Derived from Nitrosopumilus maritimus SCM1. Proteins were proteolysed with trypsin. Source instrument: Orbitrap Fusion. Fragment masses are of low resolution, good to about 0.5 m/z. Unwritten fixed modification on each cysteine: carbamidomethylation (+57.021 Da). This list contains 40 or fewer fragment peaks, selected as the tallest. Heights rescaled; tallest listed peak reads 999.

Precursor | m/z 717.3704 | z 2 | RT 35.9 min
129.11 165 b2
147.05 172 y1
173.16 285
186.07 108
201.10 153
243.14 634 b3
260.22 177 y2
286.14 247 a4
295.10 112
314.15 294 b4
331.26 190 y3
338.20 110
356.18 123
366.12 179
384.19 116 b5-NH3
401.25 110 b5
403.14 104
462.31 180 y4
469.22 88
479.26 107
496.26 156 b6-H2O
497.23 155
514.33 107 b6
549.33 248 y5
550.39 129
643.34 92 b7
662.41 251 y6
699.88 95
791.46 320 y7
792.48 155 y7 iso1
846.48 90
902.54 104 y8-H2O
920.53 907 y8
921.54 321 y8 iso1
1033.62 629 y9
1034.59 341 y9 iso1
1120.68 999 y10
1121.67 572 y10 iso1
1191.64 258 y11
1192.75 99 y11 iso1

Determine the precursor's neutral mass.
M = (m/z − 1.00728) × 2 = 1432.726 Da.

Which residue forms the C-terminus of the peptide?
Lysine [K].

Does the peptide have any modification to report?
No, there is none to report.

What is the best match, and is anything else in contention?
AGNASLEELSMALK, very strong, 99%

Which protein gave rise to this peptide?
2-isopropylmalate synthase (Nmar_1070, A9A4I8), residues 227 to 240.